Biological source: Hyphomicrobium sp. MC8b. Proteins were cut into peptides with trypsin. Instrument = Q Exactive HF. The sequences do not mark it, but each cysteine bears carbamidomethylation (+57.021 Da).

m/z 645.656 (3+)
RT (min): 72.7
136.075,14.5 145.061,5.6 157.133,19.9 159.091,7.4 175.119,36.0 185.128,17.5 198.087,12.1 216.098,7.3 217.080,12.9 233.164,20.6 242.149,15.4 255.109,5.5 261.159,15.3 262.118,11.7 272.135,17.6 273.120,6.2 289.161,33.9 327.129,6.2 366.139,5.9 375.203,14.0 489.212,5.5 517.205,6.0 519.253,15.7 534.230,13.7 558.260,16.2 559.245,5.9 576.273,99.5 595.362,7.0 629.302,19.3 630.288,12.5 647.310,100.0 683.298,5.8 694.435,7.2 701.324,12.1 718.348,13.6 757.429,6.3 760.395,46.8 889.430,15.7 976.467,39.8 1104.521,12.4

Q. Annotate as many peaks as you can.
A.
m/z 175.119: y1+
m/z 289.161: y2+
m/z 519.253: y4+
m/z 576.273: y5+
m/z 760.395: y7+
m/z 889.430: y8+
m/z 976.467: y9+
m/z 1104.521: y10+
m/z 145.061: b2+
m/z 273.120: b3+
m/z 534.230: b5+
m/z 647.310: b6+
m/z 718.348: b7+
m/z 272.135: y2-NH3+
m/z 558.260: y5-H2O+
m/z 559.245: y5-NH3+
m/z 255.109: b3-H2O+
m/z 517.205: b5-NH3+
m/z 629.302: b6-H2O+
m/z 630.288: b6-NH3+
m/z 701.324: b7-NH3+
m/z 157.133: int. LA-CO
m/z 185.128: int. LA
m/z 198.087: int. QS-H2O
m/z 216.098: int. QS
m/z 217.080: int. SE
m/z 233.164: int. FL-CO
m/z 242.149: int. LQ
m/z 261.159: int. FL
m/z 262.118: int. NF
m/z 375.203: int. NFL

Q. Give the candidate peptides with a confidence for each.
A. SGQNFLALQSELAGTENR
Assignment confidence: 0.99